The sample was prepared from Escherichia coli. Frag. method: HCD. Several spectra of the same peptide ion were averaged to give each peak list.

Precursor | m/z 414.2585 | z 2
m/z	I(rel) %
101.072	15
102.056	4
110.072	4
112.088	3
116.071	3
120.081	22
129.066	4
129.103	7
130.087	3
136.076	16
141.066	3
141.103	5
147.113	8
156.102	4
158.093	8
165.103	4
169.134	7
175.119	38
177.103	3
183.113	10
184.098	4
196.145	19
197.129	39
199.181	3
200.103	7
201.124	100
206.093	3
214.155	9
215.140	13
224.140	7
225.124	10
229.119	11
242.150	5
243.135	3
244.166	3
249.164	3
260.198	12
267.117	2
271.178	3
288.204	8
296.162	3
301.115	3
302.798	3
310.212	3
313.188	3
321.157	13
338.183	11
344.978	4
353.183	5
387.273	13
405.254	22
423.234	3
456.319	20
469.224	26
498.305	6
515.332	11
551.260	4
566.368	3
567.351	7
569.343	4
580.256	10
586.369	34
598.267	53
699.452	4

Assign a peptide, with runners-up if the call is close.
QLAQVLR - very high, 99%

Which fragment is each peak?
175.119 y1, 288.204 y2, 387.273 y3, 515.332 y4, 586.369 y5, 699.452 y6, 242.150 b2, 313.188 b3, 158.093 y1-NH3, 271.178 y2-NH3, 498.305 y4-NH3, 569.343 y5-NH3, 224.140 b2-H2O, 225.124 b2-NH3, 296.162 b3-NH3, 423.234 b4-H2O, 101.072 a1, 214.155 a2, 405.254 precursor-H2O^2, 112.088 R-NH3 immonium

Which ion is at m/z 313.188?
m/z 313.188 corresponds to b3, i.e. the first 3 residues (QLA), charge 1+.

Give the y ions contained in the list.
y1, y2, y3, y4, y5 and y6.

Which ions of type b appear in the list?
b2 and b3.